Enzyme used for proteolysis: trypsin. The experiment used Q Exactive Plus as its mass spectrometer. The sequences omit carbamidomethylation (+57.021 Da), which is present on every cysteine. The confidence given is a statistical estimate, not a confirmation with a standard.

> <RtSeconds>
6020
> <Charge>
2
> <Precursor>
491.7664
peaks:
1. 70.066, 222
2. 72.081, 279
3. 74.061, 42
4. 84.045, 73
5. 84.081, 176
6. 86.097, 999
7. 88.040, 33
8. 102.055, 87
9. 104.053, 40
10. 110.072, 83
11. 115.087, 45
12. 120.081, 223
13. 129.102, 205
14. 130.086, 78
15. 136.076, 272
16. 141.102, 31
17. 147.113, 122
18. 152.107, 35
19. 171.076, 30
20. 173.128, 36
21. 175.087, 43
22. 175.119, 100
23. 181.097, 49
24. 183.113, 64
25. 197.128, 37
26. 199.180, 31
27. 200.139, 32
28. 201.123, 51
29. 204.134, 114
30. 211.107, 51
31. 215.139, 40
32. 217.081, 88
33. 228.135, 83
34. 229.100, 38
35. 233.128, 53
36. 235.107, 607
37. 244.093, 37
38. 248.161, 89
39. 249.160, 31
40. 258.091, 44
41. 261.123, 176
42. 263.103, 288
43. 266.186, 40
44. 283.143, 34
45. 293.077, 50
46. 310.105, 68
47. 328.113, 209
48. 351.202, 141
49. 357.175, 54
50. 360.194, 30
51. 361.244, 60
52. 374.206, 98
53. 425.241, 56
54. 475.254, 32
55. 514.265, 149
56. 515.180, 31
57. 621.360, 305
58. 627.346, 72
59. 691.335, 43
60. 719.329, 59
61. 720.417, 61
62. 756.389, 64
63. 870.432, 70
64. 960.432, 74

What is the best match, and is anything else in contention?
1. DFVPYITK (almost certain)

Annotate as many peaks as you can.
{"y1": 147.113, "y2": 248.161, "y3": 361.244, "y5": 621.360, "b2": 263.103, "y1-H2O": 129.102, "y1-NH3": 130.086, "a1": 88.040, "a2": 235.107, "internal-VP": 197.128, "internal-IT": 215.139, "internal-PY-CO": 233.128, "internal-PY": 261.123, "internal-VPY": 360.194, "internal-PYI": 374.206, "internal-PYIT": 475.254, "imm(P)": 70.066, "imm(V)": 72.081, "imm(T)": 74.061, "imm(K-NH3)": 84.081, "imm(L/I)": 86.097, "imm(F)": 120.081, "imm(Y)": 136.076}

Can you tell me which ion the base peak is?
The ion imm(L/I) accounts for m/z 86.097: the immonium ion of leucine or isoleucine.

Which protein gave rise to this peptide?
Tuberin (Tsc2, Q61037), residues 907 to 914.

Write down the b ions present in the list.
b2.

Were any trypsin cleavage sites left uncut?
Zero.